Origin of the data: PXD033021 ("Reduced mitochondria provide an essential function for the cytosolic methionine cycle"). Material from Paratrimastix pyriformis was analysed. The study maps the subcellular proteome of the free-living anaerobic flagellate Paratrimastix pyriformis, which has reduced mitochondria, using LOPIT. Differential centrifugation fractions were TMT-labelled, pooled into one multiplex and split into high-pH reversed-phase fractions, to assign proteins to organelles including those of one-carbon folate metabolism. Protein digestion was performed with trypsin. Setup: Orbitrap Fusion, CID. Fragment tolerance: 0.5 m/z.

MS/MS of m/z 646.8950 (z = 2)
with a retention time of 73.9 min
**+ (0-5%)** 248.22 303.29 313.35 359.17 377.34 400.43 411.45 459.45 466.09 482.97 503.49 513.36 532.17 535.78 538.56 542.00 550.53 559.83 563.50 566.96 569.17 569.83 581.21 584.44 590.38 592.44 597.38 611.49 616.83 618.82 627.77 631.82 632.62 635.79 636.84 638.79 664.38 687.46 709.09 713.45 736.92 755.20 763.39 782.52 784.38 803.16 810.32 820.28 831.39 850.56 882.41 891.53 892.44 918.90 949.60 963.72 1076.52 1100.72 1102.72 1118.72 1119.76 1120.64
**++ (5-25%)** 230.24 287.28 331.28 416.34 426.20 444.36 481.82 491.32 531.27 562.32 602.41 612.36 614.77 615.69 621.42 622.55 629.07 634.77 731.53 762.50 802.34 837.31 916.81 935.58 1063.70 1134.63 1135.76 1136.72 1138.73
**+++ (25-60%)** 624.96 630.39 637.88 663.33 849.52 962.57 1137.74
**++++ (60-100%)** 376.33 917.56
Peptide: (+229.16)-TISVTADK(+229.16) (secure)
Modified residues: a TMT 6/10/11-plex tag on the N-terminus and a TMT 6/10/11-plex tag on K8 | Formula: C51[13C]8H103N11[15N]2O18 | Precursor mass error: +0.1 ppm | Intensity explained: 59% | Backbone bonds with an ion: 7 of 7 | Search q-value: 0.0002 | Organism: Paratrimastix pyriformis | Neutral mass: 1291.775 Da
Fragment matches:
303.29 → a1
331.28 → b1
376.33 → y1
377.34 → y1 M+1
416.34 → a2
444.36 → b2
491.32 → y2
513.36 → b3-H2O
531.27 → b3
532.17 → b3 M+1
562.32 → y3
563.50 → y3 M+1
602.41 → a4
612.36 → b4-H2O
630.39 → b4
637.88 → parent-H2O++
663.33 → y4
664.38 → y4 M+1
713.45 → b5-H2O
731.53 → b5
762.50 → y5
763.39 → y5 M+1
849.52 → y6
850.56 → y6 M+1
917.56 → b7
962.57 → y7
963.72 → y7 M+1